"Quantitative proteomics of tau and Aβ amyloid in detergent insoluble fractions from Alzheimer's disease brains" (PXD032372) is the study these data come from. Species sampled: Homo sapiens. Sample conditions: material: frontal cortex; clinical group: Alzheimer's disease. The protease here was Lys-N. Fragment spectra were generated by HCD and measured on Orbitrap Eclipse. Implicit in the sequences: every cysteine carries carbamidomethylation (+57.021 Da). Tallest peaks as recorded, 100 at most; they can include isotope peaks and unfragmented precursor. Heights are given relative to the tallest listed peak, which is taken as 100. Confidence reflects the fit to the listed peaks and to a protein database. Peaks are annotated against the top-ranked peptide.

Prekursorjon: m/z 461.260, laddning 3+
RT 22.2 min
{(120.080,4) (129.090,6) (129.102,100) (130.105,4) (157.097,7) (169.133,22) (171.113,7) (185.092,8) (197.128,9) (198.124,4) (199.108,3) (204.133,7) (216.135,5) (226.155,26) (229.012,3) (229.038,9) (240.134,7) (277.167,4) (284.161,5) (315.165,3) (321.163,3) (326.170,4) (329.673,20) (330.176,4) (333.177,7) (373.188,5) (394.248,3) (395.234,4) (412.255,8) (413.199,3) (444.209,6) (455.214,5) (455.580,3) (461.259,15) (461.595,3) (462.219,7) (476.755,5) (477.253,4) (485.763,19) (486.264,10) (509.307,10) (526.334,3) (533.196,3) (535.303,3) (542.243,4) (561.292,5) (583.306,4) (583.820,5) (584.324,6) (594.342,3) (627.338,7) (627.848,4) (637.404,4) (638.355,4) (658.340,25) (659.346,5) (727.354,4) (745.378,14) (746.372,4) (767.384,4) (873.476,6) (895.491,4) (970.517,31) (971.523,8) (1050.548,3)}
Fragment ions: 157.097 = b3 2+, 169.133 = int PV-CO, 185.092 = int SP, 197.128 = int PV, 198.124 = b2-H2O, 199.108 = b2-NH3, 204.133 = y2, 216.135 = b2, 226.155 = int PK, 284.161 = int SPV, 315.165 = y3-H2O, 321.163 = y6-NH3 2+, 326.170 = int PVE, 329.673 = y6 2+, 330.176 = y6 2+ 13C, 333.177 = y3, 373.188 = y7 2+, 394.248 = b4-H2O, 395.234 = b4-NH3, 412.255 = b4, 444.209 = y4-H2O, 455.214 = int PVEE, 455.580 = parent-NH3 3+, 461.259 = parent 3+, 461.595 = parent 3+ 13C, 476.755 = y9-H2O 2+, 477.253 = y9-H2O 2+ 13C, 485.763 = y9 2+, 486.264 = y9 2+ 13C, 509.307 = b5, 535.303 = y10 2+, 561.292 = y5, 583.306 = int PVEEK, 583.820 = y11 2+, 584.324 = y11 2+ 13C, 627.338 = y12 2+, 637.404 = b6, 638.355 = int PKSPVE, 658.340 = y6, 659.346 = y6 13C, 727.354 = y7-H2O, 745.378 = y7, 873.476 = y8, 970.517 = y9, 971.523 = y9 13C
Best candidate: KSPVPKSPVEEKG
ID confidence: 99%
Modified residues: none
Cleavages seen: 10 of 12
Organism: Homo sapiens